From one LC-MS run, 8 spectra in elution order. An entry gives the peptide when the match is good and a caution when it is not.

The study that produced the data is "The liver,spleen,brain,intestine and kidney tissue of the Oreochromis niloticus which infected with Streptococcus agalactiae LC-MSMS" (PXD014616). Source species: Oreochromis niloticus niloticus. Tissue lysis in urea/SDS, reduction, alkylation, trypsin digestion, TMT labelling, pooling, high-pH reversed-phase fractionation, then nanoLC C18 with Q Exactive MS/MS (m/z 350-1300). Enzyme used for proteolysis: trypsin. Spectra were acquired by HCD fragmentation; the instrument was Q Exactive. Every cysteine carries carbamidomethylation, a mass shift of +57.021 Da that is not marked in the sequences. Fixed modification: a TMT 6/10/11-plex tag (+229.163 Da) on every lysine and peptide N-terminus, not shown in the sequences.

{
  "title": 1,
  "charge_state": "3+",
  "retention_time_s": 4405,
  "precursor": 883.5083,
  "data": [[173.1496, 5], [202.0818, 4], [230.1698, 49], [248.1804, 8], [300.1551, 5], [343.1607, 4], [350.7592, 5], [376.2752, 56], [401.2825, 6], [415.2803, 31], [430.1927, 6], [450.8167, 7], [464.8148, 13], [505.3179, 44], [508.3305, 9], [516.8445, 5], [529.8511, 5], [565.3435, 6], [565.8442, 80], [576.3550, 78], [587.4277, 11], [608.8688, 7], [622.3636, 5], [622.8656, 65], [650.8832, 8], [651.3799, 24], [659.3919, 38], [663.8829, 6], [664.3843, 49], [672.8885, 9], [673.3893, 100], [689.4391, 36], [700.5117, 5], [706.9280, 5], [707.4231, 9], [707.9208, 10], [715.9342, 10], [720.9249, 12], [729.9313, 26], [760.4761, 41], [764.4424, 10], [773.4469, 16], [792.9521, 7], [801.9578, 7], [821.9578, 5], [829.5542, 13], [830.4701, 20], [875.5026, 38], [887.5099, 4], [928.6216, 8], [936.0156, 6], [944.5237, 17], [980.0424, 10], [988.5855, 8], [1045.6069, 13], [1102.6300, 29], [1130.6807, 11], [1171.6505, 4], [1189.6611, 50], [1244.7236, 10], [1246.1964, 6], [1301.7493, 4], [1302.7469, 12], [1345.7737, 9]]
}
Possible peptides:
  KLEVSDNTISGGLDALAEK as its M+1 isotope [almost certain]
Modifications: only the fixed ones
Backbone bonds with an ion: 18 of 18
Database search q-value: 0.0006
Assigned peaks: internal-SGG 202.0818; cleaved tag 230.1698; internal-LDA 300.1551; internal-GGLD 343.1607; b_2++ 350.7592; y_1 376.2752; b_3++ 415.2803; b_4++ 464.8148; y_2 505.3179; b_5++ 508.3305; b_6++ 565.8442; y_3 576.3550; b_1 587.4277; b_7++ 622.8656; b_8-H2O++ 664.3843; b_8++ 673.3893; y_4 689.4391; b_2 700.5117; b_9-H2O++ 720.9249; b_9++ 729.9313; y_5 760.4761; b_10-H2O++ 764.4424; b_10++ 773.4469; b_11-H2O++ 792.9521; b_11++ 801.9578; b_12-NH3++ 821.9578; b_3 829.5542; b_12++ 830.4701; y_6 875.5026; b_4 928.6216; b_14-NH3++ 936.0156; b_14++ 944.5237; b_15++ 980.0424; y_7 988.5855; y_8 1045.6069; y_9 1102.6300; b_6 1130.6807; y_10-H2O 1171.6505; y_10 1189.6611; b_7 1244.7236; y_11 1302.7469; b_8 1345.7737

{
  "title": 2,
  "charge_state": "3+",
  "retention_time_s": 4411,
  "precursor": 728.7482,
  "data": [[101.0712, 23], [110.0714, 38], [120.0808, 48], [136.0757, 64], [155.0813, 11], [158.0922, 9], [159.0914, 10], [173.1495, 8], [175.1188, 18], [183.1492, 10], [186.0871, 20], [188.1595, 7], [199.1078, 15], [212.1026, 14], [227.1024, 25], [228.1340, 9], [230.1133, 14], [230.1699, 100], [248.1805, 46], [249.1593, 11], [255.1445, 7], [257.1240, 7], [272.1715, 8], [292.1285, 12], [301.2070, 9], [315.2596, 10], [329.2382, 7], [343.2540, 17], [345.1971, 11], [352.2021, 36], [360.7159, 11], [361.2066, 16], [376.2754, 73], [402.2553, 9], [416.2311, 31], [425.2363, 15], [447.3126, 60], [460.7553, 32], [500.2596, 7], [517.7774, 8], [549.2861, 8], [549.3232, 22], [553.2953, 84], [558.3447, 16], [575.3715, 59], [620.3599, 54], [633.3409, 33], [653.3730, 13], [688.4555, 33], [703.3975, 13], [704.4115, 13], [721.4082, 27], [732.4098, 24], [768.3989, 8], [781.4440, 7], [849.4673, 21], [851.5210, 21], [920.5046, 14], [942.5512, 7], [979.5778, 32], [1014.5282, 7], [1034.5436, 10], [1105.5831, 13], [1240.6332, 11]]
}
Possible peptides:
  ATFATQANAVGAYIQAK as its M+1 isotope [almost certain]
Modifications: only the fixed ones
Backbone bonds with an ion: 15 of 16
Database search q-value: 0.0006
Assigned peaks: imm(Q) 101.0712; imm(F) 120.0808; imm(Y) 136.0757; internal-AN-CO 158.0922; internal-AN 186.0871; internal-TQ-H2O 212.1026; internal-AVG 228.1340; internal-TQ 230.1133; cleaved tag 230.1699; internal-ANA 257.1240; internal-GAY 292.1285; b_1 301.2070; y_1 376.2754; b_2 402.2553; y_2 447.3126; b_3 549.3232; y_3-NH3 558.3447; y_3 575.3715; b_4 620.3599; y_4 688.4555; b_5-H2O 703.3975; b_5 721.4082; b_6 849.4673; y_5 851.5210; b_7 920.5046; y_7 979.5778; b_8 1034.5436; b_9 1105.5831

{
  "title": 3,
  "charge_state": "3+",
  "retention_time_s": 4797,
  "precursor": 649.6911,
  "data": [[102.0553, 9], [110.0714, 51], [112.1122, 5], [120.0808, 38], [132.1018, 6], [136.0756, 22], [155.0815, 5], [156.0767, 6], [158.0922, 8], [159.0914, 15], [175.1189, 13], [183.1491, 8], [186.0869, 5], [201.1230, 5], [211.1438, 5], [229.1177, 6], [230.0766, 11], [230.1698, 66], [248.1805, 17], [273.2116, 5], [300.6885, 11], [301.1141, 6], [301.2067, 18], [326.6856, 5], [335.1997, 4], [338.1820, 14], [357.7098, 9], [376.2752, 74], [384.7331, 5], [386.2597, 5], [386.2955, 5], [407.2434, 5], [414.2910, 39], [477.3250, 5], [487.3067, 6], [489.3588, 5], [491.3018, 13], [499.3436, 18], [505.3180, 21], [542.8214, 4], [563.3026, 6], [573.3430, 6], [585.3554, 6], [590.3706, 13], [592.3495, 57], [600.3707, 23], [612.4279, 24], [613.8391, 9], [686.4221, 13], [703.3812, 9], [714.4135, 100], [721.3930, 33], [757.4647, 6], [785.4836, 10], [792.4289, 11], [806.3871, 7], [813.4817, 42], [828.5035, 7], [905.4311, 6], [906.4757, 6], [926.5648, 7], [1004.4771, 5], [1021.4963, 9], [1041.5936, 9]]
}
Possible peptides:
  ALWNVLDNAESEK [almost certain]
Modifications: only the fixed ones
Precursor mass error: -0.0 ppm
Backbone bonds with an ion: 12 of 12
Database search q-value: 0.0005
Assigned peaks: imm(E) 102.0553; internal-NA-CO 158.0922; imm(W) 159.0914; internal-NA 186.0869; internal-LD-CO 201.1230; internal-LD 229.1177; internal-DN 230.0766; cleaved tag 230.1698; a_1 273.2116; internal-DNA 301.1141; b_1 301.2067; y_1 376.2752; a_2 386.2955; b_2 414.2910; y_2-H2O 487.3067; y_2 505.3180; y_3 592.3495; b_3 600.3707; a_4 686.4221; y_4-H2O 703.3812; b_4 714.4135; y_4 721.3930; a_5 785.4836; y_5 792.4289; b_5 813.4817; y_6 906.4757; b_6 926.5648; y_7-NH3 1004.4771; y_7 1021.4963; b_7 1041.5936

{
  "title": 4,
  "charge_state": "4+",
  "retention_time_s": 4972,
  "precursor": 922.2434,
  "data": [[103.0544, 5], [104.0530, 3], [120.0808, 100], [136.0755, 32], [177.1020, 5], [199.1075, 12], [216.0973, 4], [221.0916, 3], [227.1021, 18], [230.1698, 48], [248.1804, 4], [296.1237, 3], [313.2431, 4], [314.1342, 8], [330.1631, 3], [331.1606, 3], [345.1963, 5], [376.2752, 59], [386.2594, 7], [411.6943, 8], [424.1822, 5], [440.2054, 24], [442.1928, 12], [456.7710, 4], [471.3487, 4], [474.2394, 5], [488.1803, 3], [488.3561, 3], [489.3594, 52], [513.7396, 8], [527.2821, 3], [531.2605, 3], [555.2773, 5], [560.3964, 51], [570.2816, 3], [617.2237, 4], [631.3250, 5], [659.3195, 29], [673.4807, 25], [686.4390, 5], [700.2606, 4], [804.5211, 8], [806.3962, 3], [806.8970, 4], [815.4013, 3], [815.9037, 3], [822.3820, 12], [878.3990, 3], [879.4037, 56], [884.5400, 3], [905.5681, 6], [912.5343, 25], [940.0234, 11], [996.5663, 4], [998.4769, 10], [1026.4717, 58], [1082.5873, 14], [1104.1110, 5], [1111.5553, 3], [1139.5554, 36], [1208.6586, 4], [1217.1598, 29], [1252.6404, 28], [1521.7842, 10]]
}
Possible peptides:
  DEGQYGFLLPESQIKPTCEETMLAIK as its M+1 isotope [almost certain]
Modifications: only the fixed ones
Backbone bonds with an ion: 19 of 25
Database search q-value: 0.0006
Assigned peaks: imm(M) 104.0530; imm(F) 120.0808; imm(Y) 136.0755; internal-PT 199.1075; internal-SQ 216.0973; internal-YG 221.0916; internal-PE 227.1021; cleaved tag 230.1698; internal-PES-H2O 296.1237; internal-PES 314.1342; b_1 345.1963; y_1 376.2752; internal-PESQ 442.1928; y_2-H2O 471.3487; b_2 474.2394; internal-PTCE 488.1803; y_2 489.3594; b_3 531.2605; internal-PESQI 555.2773; y_3 560.3964; internal-PTCEE 617.2237; a_4 631.3250; b_4 659.3195; y_4 673.4807; internal-SQIK 686.4390; y_5 804.5211; b_5 822.3820; b_6 879.4037; y_6 905.5681; internal-PESQIK 912.5343; y_12++ 940.0234; y_13++ 996.5663; a_7 998.4769; b_7 1026.4717; b_15++ 1082.5873; y_15++ 1104.1110; a_8 1111.5553; b_8 1139.5554; y_17++ 1217.1598; b_9 1252.6404; y_11 1521.7842

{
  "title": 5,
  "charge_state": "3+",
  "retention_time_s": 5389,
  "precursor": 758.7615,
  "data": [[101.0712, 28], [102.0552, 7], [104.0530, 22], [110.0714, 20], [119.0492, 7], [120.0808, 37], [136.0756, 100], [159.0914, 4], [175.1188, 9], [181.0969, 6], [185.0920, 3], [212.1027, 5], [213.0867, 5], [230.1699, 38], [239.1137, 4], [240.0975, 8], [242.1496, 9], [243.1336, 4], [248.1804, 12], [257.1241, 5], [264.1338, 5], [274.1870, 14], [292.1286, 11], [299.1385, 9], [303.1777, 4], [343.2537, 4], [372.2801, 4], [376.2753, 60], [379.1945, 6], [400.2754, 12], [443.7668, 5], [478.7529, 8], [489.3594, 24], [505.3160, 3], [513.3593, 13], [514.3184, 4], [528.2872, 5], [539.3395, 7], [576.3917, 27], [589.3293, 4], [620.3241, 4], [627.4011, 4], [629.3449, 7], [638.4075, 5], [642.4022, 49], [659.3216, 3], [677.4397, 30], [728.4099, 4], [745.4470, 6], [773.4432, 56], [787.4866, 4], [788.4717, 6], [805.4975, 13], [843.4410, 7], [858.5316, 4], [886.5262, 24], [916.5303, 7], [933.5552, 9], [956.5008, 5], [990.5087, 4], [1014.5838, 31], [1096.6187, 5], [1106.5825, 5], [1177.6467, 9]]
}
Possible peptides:
  GLIEMIQYYQQTSLK as its M+1 isotope [almost certain]
Modifications: only the fixed ones
Backbone bonds with an ion: 13 of 14
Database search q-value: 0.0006
Assigned peaks: imm(Q) 101.0712; imm(E) 102.0552; imm(M) 104.0530; imm(Y) 136.0756; cleaved tag 230.1699; internal-IQ 242.1496; internal-IE 243.1336; internal-QQ 257.1241; internal-QY-CO 264.1338; internal-QY 292.1286; a_2 372.2801; y_1 376.2753; b_2 400.2754; y_2 489.3594; b_3 513.3593; y_3 576.3917; b_4 642.4022; y_4 677.4397; a_5 745.4470; b_5 773.4432; y_5-H2O 787.4866; y_5-NH3 788.4717; y_5 805.4975; a_6 858.5316; b_6 886.5262; y_6-NH3 916.5303; y_6 933.5552; b_7 1014.5838; y_7 1096.6187; b_8 1177.6467

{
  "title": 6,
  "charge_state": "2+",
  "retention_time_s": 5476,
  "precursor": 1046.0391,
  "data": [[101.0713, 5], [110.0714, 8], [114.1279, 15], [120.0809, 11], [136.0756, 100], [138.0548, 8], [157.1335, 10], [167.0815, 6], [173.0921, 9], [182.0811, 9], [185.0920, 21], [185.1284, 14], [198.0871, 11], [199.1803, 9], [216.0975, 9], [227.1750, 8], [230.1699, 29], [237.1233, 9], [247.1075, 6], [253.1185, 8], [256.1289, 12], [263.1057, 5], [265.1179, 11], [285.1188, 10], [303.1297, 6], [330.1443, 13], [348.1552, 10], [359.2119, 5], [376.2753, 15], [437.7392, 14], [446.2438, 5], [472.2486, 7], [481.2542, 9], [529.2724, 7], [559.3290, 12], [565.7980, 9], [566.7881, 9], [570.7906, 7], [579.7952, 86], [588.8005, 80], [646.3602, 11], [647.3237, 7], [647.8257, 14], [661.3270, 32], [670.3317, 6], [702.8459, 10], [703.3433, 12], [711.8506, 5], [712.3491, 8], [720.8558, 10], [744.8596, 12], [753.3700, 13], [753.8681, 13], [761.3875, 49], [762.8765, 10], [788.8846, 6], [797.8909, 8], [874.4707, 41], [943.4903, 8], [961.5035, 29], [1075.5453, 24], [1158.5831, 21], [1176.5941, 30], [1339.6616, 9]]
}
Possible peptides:
  ESLSDLSNTYTTALLAY [more likely than not]
  ESISDLSNTYTTALLAY [less likely]
The I/L forms fit the peaks equally well.
Assigned peaks for the leading candidate: imm(Y) 136.0756; y_1 182.0811; cleaved tag 230.1699; y_2 253.1185; internal-SNT-H2O 285.1188; internal-SNT 303.1297; b_1 359.2119; b_2 446.2438; b_3 559.3290; b_4 646.3602; b_5 761.3875; b_6 874.4707; b_7-H2O 943.4903; b_7 961.5035; b_8 1075.5453; b_9-H2O 1158.5831; b_9 1176.5941; b_10 1339.6616

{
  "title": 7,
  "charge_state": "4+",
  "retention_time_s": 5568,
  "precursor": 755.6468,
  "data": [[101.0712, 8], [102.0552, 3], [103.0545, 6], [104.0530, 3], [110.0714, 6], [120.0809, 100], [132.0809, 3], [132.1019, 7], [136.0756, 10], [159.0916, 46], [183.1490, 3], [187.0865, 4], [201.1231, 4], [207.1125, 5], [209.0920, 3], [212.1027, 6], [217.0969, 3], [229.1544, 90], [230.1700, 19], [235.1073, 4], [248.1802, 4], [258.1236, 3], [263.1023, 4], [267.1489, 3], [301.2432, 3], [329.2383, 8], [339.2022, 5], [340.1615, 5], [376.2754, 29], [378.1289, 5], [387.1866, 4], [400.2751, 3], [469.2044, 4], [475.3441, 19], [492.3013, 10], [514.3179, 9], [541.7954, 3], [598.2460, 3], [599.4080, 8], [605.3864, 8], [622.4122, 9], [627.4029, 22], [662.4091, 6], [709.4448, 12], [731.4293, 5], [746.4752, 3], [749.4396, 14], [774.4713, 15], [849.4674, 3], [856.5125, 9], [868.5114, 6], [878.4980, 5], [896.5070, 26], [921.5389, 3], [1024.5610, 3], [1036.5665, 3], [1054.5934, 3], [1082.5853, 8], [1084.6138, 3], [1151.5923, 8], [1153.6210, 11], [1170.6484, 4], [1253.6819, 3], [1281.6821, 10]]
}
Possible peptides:
  GIGGIFFDDLDSPNQEEVFSFVK as its M+1 isotope [highly likely]
Modifications: only the fixed ones
Backbone bonds with an ion: 13 of 22
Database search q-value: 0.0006
Assigned peaks: imm(Q) 101.0712; imm(E) 102.0552; imm(F) 120.0809; cleaved tag 230.1700; internal-PNQ 340.1615; y_1 376.2754; internal-FDD 378.1289; b_2 400.2751; internal-PNQE 469.2044; y_2 475.3441; b_4 514.3179; internal-PNQEE 598.2460; a_5 599.4080; y_3-NH3 605.3864; y_3 622.4122; b_5 627.4029; y_4 709.4448; a_6 746.4752; b_6 774.4713; y_5 856.5125; b_7 921.5389; b_8 1036.5665; y_7 1084.6138; b_9 1151.5923

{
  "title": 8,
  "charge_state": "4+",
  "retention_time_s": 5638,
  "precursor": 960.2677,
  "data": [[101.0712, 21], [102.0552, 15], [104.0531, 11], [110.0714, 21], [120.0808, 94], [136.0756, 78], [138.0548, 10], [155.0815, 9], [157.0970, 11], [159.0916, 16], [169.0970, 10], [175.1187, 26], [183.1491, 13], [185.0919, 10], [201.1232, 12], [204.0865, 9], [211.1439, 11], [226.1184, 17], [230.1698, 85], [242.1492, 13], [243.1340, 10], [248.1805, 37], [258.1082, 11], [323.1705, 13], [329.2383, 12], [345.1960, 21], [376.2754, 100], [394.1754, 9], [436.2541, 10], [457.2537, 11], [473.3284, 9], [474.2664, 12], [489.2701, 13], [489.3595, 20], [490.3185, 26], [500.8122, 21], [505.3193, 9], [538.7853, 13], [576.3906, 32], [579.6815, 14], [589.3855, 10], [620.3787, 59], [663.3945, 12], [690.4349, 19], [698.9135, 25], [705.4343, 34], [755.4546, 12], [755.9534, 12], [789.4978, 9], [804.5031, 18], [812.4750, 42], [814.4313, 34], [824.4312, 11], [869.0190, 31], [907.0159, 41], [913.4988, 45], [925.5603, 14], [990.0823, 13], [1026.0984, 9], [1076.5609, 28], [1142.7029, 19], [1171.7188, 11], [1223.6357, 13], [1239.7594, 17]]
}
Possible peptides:
  VCPIDVYFTIDTSETVALQESPPGALVESIK as its M+1 isotope [highly likely]
Modifications: only the fixed ones
Backbone bonds with an ion: 13 of 30
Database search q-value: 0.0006
Assigned peaks: imm(Q) 101.0712; imm(E) 102.0552; imm(F) 120.0808; imm(Y) 136.0756; internal-PG 155.0815; internal-SP-CO 157.0970; internal-PI-CO 183.1491; internal-SP 185.0919; internal-TV 201.1232; internal-PI 211.1439; internal-PGA 226.1184; cleaved tag 230.1698; internal-LQ 242.1492; internal-QE 258.1082; internal-PPGA 323.1705; b_1 329.2383; y_1 376.2754; internal-PPGAL 436.2541; b_2 489.2701; y_2 489.3595; y_3 576.3906; y_10++ 620.3787; y_4 705.4343; y_5 804.5031; b_5 814.4313; b_6 913.4988; b_7 1076.5609; y_9 1142.7029; b_8 1223.6357; y_10 1239.7594